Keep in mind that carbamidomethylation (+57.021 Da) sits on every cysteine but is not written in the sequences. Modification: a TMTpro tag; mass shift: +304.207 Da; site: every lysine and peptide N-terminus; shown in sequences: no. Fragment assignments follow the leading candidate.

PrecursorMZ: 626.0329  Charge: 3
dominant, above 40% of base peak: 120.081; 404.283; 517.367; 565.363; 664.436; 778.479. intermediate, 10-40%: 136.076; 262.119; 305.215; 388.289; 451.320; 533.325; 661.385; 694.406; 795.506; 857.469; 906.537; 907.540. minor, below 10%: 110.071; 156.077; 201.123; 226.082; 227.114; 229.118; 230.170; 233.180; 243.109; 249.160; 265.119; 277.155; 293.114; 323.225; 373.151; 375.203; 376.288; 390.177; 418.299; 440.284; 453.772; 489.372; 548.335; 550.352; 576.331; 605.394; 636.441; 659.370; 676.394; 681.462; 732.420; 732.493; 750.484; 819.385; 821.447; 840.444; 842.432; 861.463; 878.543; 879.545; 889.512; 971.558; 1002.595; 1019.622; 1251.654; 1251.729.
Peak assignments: 451.320 is y1 +K, 565.363 is y2 +N, 694.406 is y3 +E, 857.469 is y4 +Y, 404.283 is b1 +V, 517.367 is b2 +L, 664.436 is b3 +F, 778.479 is b4 +N, 906.537 is b5 +Q, 1019.622 is b6 +L, 548.335 is y2-NH3, 676.394 is y3-H2O, 840.444 is y4-NH3, 889.512 is b5-NH3, 1002.595 is b6-NH3, 376.288 is a1, 489.372 is a2, 636.441 is a3, 750.484 is a4, 878.543 is a5, 243.109 is internal-NQ, 249.160 is internal-LY-CO, 262.119 is internal-FN, 265.119 is internal-YE-CO, 277.155 is internal-LY, 293.114 is internal-YE, 375.203 is internal-LFN, 390.177 is internal-FNQ, 120.081 is F immonium, 136.076 is Y immonium, 305.215 is intact tag
Match: VLFNQLYENK (confidence 0.99)
Modifications: only the fixed ones; Theoretical neutral mass: 1875.0751 Da; Mass error: +0.9 ppm; Intensity explained: 77%; Bonds covered: 9 of 9; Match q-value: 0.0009; Observed mass: 1875.077 Da; Residues the ladder does not order: none

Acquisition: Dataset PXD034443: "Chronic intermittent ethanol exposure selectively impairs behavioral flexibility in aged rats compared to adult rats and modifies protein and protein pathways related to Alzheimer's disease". The sample originates from Rattus norvegicus. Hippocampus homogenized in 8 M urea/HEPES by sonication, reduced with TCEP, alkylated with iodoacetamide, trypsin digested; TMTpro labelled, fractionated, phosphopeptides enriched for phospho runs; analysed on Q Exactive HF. Enzyme used for proteolysis: trypsin. The instrument used was Q Exactive HF.